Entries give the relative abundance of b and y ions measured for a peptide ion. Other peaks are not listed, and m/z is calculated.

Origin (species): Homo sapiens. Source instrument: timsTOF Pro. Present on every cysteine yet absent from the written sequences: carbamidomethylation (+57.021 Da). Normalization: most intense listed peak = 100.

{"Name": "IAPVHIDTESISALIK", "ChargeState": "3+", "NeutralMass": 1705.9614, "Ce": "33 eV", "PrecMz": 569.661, "Mz": [260.197, 282.181, 373.281, 444.318, 531.350, 631.393, 644.434, 663.867, 731.466, 746.420, 761.927, 797.446, 961.556, 1076.583, 1189.667, 1334.695], "intensity": [82, 68, 62, 69, 76, 27, 66, 80, 100, 44, 74, 73, 57, 34, 62, 46], "ion": ["y2", "b3", "y3", "y4", "y5", "b6", "y6", "y12(2+)", "y7", "b7", "y14(2+)", "y15(2+)", "y9", "y10", "y11", "b13"]}

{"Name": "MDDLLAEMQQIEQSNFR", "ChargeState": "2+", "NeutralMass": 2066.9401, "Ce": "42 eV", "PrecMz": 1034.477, "Mz": [362.102, 475.186, 523.262, 588.270, 651.321, 659.307, 780.363, 788.349, 893.448, 919.390, 1021.506, 1047.448, 1149.565, 1280.605], "intensity": [62, 41, 15, 38, 49, 100, 51, 70, 32, 24, 46, 20, 46, 25], "ion": ["b3", "b4", "y4", "b5", "y5", "b6", "y6", "b7", "y7", "b8", "y8", "b9", "y9", "y10"]}

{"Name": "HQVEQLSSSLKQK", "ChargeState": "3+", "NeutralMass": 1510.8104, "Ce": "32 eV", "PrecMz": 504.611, "Mz": [266.125, 275.171, 365.193, 403.266, 494.236, 622.294, 690.414, 777.446], "intensity": [65, 100, 59, 24, 87, 30, 10, 56], "ion": ["b2", "y2", "b3", "y3", "b4", "b5", "y6", "y7"]}

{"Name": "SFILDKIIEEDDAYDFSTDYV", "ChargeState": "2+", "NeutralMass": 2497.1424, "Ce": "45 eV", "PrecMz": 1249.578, "Mz": [235.108, 281.150, 348.192, 396.177, 461.276, 497.224, 576.303, 584.256, 704.398, 731.325, 817.482, 846.352, 930.566, 1009.415, 1059.609, 1080.452, 1188.651, 1195.479, 1303.678, 1310.506, 1418.705, 1439.548, 1489.742, 1568.591, 1652.805, 1681.675], "intensity": [27, 23, 52, 30, 9, 21, 29, 100, 36, 43, 47, 43, 73, 36, 59, 13, 18, 10, 9, 32, 18, 13, 12, 20, 5, 9], "ion": ["b2", "y2", "b3", "y3", "b4", "y4", "b5", "y5", "b6", "y6", "b7", "y7", "b8", "y8", "b9", "y9", "b10", "y10", "b11", "y11", "b12", "y12", "b13", "y13", "b14", "y14"]}

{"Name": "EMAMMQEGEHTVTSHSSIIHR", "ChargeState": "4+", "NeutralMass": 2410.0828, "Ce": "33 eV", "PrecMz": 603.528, "Mz": [425.262, 519.278, 538.346, 625.378, 687.865, 712.410, 752.387, 780.898, 849.469, 936.501, 974.968], "intensity": [30, 79, 34, 57, 100, 51, 85, 80, 33, 98, 47], "ion": ["y3", "y9(2+)", "y4", "y5", "y12(2+)", "y6", "y13(2+)", "y14(2+)", "y7", "y8", "y17(2+)"]}

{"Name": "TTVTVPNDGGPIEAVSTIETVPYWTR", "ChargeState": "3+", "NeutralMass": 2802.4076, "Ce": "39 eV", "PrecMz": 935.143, "Mz": [502.287, 722.362, 821.430, 922.478, 1051.521, 1151.571, 1152.589, 1251.629, 1451.753, 1522.790], "intensity": [38, 94, 23, 90, 73, 93, 100, 24, 58, 54], "ion": ["b5", "y5", "y6", "y7", "y8", "y21(2+)", "b12", "y23(2+)", "y12", "y13"]}

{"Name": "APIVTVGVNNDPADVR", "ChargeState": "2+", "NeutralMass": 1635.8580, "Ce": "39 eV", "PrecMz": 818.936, "Mz": [282.181, 381.250, 557.304, 581.366, 638.387, 672.331, 737.456, 851.499, 900.417, 999.485, 1056.507, 1155.575, 1256.623, 1363.685], "intensity": [59, 47, 98, 16, 68, 7, 24, 36, 54, 50, 100, 52, 42, 24], "ion": ["b3", "b4", "y5", "b6", "b7", "y6", "b8", "b9", "y8", "y9", "y10", "y11", "y12", "b14"]}

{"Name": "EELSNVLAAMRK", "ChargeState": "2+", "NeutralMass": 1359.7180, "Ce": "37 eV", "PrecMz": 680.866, "Mz": [303.214, 372.177, 459.209, 505.292, 576.329, 672.320, 689.413, 788.481, 902.524, 989.556, 1102.640], "intensity": [59, 58, 18, 58, 43, 84, 100, 41, 55, 83, 51], "ion": ["y2", "b3", "b4", "y4", "y5", "b6", "y6", "y7", "y8", "y9", "y10"]}

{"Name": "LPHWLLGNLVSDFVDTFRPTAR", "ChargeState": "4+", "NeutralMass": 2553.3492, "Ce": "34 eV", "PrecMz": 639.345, "Mz": [424.741, 444.257, 531.788, 534.282, 605.322, 647.366, 662.836, 706.352, 746.901, 755.886, 760.450, 817.472, 904.473, 931.515, 1044.599], "intensity": [74, 6, 24, 15, 24, 25, 25, 100, 18, 36, 20, 16, 18, 31, 17], "ion": ["y7(2+)", "y4", "y9(2+)", "b4", "y10(2+)", "b5", "y11(2+)", "y12(2+)", "b13(2+)", "y13(2+)", "b6", "b7", "b16(2+)", "b8", "b9"]}

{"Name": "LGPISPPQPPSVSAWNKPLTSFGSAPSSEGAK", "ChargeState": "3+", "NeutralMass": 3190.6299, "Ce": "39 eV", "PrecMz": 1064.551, "Mz": [381.250, 468.282, 675.331, 790.446, 890.421, 1314.159, 1362.685], "intensity": [80, 96, 29, 100, 48, 21, 68], "ion": ["b4", "b5", "y7", "b8", "y10", "y26(2+)", "y27(2+)"]}

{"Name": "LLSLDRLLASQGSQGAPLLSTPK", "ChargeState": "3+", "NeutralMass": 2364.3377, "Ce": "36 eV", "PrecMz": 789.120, "Mz": [378.237, 432.245, 462.797, 498.316, 506.295, 634.372, 642.351, 658.413, 677.888, 685.867, 698.420, 741.917, 755.466, 805.947, 811.504, 826.503, 883.525, 924.588, 995.625, 1070.092, 1082.657, 1098.615, 1155.637, 1210.715, 1267.737], "intensity": [100, 79, 54, 8, 73, 94, 46, 83, 88, 92, 61, 62, 58, 85, 15, 52, 18, 73, 25, 56, 9, 42, 62, 37, 45], "ion": ["y7(2+)", "y4", "b8(2+)", "b9(2+)", "y10(2+)", "b12(2+)", "y13(2+)", "y6", "b13(2+)", "y14(2+)", "b6", "b14(2+)", "y7", "b16(2+)", "b7", "y8", "y9", "b8", "b9", "y21(2+)", "b10", "y11", "y12", "b11", "b12"]}

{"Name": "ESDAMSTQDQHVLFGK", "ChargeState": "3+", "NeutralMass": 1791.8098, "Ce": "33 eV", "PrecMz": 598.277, "Mz": [332.109, 351.203, 464.287, 621.218, 630.323, 695.843, 700.414, 731.361, 828.473, 850.325, 943.500, 1071.558, 1172.606], "intensity": [50, 100, 62, 55, 48, 61, 62, 65, 57, 51, 73, 19, 69], "ion": ["b3", "y3", "y4", "b6", "y11(2+)", "y12(2+)", "y6", "y13(2+)", "y7", "b8", "y8", "y9", "y10"]}

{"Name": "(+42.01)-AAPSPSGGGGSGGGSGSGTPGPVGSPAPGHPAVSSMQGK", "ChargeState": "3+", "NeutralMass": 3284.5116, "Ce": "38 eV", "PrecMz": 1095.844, "Mz": [282.145, 332.193, 369.177, 598.298, 637.297, 667.305, 682.343, 754.370, 852.430, 868.380, 904.456, 929.467, 979.991, 1039.444, 1052.018, 1080.529, 1209.577, 1338.625, 1367.136, 1459.178], "intensity": [75, 37, 54, 100, 40, 28, 69, 40, 67, 7, 37, 71, 75, 28, 71, 46, 23, 40, 35, 35], "ion": ["b3", "y3", "b4", "y12(2+)", "y6", "b8", "y14(2+)", "y16(2+)", "y18(2+)", "b11", "y9", "y20(2+)", "y21(2+)", "b14", "y23(2+)", "y24(2+)", "y28(2+)", "y32(2+)", "y33(2+)", "y35(2+)"]}

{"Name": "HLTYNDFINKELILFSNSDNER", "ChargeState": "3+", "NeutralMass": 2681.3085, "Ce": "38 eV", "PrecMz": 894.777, "Mz": [251.150, 352.198, 620.263, 688.336, 744.878, 801.420, 821.338, 857.962, 896.465, 968.407, 1004.484, 1027.513, 1081.491, 1216.590, 1246.621, 1307.659], "intensity": [71, 55, 45, 47, 75, 72, 71, 98, 100, 20, 43, 18, 64, 44, 99, 36], "ion": ["b2", "b3", "y5", "b11(2+)", "b12(2+)", "b13(2+)", "y7", "b14(2+)", "y15(2+)", "y8", "b8", "y17(2+)", "y9", "y20(2+)", "b10", "y11"]}